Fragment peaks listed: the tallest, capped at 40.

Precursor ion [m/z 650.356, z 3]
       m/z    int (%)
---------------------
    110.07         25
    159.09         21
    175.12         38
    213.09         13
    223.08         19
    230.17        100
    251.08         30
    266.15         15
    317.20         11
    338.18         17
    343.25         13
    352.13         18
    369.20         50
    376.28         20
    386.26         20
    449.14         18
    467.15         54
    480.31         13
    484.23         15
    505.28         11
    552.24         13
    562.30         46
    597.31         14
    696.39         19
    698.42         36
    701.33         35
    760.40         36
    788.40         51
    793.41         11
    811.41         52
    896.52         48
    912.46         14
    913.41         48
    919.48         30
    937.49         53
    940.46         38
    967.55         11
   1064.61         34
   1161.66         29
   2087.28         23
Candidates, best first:
- [+229.1629]-SSTGPEPPAPTPLLAER [confident]
Formula: C83[13C]4H142N21[15N]O28
Monoisotopic mass: 1948.0468 Da
Bonds covered: 9 of 16
Observed mass: 1948.046 Da
Residues the ladder does not order: S2-T3, P5-E6, P10-T11, P12-E16
Marked peaks: 175.12 y_1 | 698.42 y_6 | 896.52 y_8 | 967.55 y_9 | 1064.61 y_10 | 1161.66 y_11 | 317.20 b_1 | 505.28 b_3 | 562.30 b_4 | 788.40 b_6 | 760.40 a_6 | 266.15 internal PPA | 230.17 cleaved tag

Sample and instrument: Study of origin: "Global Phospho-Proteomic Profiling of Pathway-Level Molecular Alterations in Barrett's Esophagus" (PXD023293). The sample analysed here came from Homo sapiens. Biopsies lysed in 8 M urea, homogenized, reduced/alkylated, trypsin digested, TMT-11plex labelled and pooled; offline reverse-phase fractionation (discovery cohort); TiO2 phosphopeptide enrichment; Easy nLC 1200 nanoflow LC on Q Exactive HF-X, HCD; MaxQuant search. Sample conditions: material: esophageal biopsy; multiplexed: Barrett's esophagus, paired adjacent normal and non-Barrett's control biopsies. Digestion of the proteins employed trypsin. The spectra were recorded on Q Exactive HF-X. These are deconvoluted peaks, so an ion of higher charge, the precursor included, can appear at its 1+ m/z.